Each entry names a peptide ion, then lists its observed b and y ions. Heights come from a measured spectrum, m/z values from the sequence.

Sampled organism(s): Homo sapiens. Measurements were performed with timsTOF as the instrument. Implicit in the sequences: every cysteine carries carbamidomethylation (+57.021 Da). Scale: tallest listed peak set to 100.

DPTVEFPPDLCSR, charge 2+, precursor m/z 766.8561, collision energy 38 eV
314.13 61 b3
413.20 43 b4
535.27 29 y4
542.25 20 b5
650.29 24 y5
689.31 23 b6
747.35 22 y6
786.37 19 b7
844.40 100 y7
883.42 8 b8
991.47 8 y8
1120.51 23 y9
1219.58 25 y10

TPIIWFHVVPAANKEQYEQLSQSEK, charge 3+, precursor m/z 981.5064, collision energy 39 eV
363.19 100 y3
425.28 43 b4
578.28 43 y5
925.45 35 y16++
1024.52 48 y18++
1093.05 23 y19++
1111.53 51 y9
1368.63 31 y11
1398.70 24 b24++

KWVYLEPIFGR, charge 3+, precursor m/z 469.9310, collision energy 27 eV
379.21 52 y3
414.25 30 b3
492.29 57 y4
577.31 100 b4
589.35 70 y5
690.40 48 b5
718.39 44 y6
819.44 46 b6
831.47 47 y7

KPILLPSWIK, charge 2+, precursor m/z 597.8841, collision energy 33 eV
260.20 69 y2
339.24 18 b3
446.28 71 y3
452.32 42 b4
533.31 23 y4
565.41 40 b5
630.36 38 y5
662.46 42 b6
743.45 32 y6
749.49 40 b7
856.53 58 y7
935.57 100 b8
969.61 26 y8
1066.67 61 y9

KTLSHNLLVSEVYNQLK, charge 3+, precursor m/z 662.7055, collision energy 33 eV
341.19 52 b6++
397.73 88 b7++
454.27 37 b8++
502.30 48 y4
503.81 50 b9++
547.32 40 b10++
567.32 66 b5
611.84 25 b11++
661.38 30 b12++
665.36 39 y5
681.37 35 b6
764.43 26 y6
794.45 65 b7
822.44 100 y14++
863.96 40 b15++
878.98 45 y15++
893.47 66 y7
907.54 26 b8
929.51 26 y16++
980.50 20 y8
1079.57 74 y9
1222.68 25 b11

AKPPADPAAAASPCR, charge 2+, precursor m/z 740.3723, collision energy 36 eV
580.31 48 b6
590.27 39 y5
661.31 46 y6
732.35 100 y7
900.44 75 y9
961.51 34 b11
1183.55 36 y12
1280.61 48 y13